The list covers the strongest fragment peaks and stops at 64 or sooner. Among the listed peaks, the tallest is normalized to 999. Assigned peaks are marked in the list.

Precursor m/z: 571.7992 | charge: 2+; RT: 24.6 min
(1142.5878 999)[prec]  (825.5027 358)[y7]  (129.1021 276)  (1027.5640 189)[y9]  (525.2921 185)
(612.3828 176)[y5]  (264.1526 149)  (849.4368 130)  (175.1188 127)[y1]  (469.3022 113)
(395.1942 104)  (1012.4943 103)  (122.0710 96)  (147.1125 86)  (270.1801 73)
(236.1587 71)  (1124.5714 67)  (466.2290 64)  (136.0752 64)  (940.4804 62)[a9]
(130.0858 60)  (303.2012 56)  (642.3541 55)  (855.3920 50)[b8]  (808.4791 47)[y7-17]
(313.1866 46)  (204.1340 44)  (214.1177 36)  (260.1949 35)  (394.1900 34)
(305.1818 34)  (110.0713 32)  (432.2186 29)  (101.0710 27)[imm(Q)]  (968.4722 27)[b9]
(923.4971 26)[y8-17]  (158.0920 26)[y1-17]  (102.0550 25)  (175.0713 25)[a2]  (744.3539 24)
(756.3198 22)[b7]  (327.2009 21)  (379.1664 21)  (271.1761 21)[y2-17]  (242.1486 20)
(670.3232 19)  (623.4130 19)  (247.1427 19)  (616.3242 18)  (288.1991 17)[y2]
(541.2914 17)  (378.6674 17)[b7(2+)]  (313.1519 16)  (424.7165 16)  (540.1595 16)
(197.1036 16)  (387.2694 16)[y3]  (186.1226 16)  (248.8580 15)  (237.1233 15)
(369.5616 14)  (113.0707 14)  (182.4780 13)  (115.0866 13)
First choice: DSDGRPQVIR, probability 99%
Modifications: none
Error: -0.1 ppm
Intensity explained: 48%

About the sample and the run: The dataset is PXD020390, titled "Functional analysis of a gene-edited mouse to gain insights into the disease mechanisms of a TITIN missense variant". Species of origin: Mus musculus. Experimental condition: material: heart. Proteolysis: trypsin. For these measurements the instrument was Q Exactive.